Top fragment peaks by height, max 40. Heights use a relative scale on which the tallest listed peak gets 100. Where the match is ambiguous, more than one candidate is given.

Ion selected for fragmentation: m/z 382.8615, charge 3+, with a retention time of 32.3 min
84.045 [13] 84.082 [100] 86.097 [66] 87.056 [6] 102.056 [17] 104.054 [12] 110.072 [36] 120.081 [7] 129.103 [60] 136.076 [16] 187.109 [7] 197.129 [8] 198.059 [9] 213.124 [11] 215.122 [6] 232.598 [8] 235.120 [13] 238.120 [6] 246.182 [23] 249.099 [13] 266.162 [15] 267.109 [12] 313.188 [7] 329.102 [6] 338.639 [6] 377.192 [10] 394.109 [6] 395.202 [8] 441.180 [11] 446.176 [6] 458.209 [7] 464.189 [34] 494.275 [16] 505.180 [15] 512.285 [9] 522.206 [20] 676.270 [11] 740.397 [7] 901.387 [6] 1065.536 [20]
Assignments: 84.045 -> imm. E-H2O, 84.082 -> imm. K-NH3, 86.097 -> imm. L/I, 102.056 -> imm. E, 104.054 -> imm. M, 110.072 -> imm. H, 246.182 -> y2, 313.188 -> y5^2+, 377.192 -> int EHK-H2O, 394.109 -> int MM[Oxidation]D, 395.202 -> int EHK, 458.209 -> b4-CH4SO, 494.275 -> y4-H2O, 505.180 -> b4-NH3, 512.285 -> y4, 522.206 -> b4, 740.397 -> y6, 901.387 -> b7
Candidates: {"KMM[Oxidation]DLEHKV": "55%", "KM[Oxidation]MDLEHKV": "45%"}
The fragments leave the site open.
Protein match: Chromodomain-helicase-DNA-binding protein 7 (CHD7, Q9P2D1)
Location: 1122-1130

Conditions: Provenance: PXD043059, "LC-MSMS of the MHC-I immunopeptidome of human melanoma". Organism of origin: Homo sapiens. Conditions of this sample: extract: MHC class I immunoprecipitated peptides. The workflow contained no protease digestion step. Instrument used: orbitrap.